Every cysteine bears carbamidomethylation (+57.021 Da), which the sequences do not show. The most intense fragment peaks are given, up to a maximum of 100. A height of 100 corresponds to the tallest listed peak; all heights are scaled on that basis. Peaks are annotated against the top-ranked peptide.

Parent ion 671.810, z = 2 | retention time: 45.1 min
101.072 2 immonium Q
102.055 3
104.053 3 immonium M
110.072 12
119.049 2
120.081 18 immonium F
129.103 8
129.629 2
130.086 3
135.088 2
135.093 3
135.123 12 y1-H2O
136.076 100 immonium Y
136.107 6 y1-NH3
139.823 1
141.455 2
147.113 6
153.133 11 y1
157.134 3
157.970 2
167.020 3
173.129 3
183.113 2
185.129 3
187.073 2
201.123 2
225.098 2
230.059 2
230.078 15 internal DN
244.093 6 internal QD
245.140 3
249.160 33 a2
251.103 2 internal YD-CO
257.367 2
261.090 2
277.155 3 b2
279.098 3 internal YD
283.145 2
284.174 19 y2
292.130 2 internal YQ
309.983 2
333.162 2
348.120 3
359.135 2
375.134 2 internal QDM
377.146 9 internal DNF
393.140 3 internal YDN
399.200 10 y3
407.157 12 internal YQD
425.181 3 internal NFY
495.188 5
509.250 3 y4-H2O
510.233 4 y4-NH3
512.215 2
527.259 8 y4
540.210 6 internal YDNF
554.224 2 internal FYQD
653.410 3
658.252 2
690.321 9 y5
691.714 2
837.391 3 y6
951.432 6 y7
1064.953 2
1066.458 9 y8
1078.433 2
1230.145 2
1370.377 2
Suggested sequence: IYDNFYQDMK[+6.0201] [99%]
Elemental formula: C55[13C]6H85N13O19S
Calculated mass: 1341.6007 Da
Share of listed intensity explained: 75%
Cleavages seen: 8 of 9
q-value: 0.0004
Protein match: CAR-like soluble protein (Gm1123, Q1RME4)
Location: 330-339
Species: Mus musculus
Neutral mass: 1341.605 Da

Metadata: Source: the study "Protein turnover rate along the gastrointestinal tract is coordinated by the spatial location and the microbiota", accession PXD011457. Source species: Mus musculus. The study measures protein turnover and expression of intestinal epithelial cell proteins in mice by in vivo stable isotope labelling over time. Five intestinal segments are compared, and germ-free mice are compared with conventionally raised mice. Recorded for this sample: treatment: germ-free. Proteins were cut into peptides with trypsin. These are HCD spectra.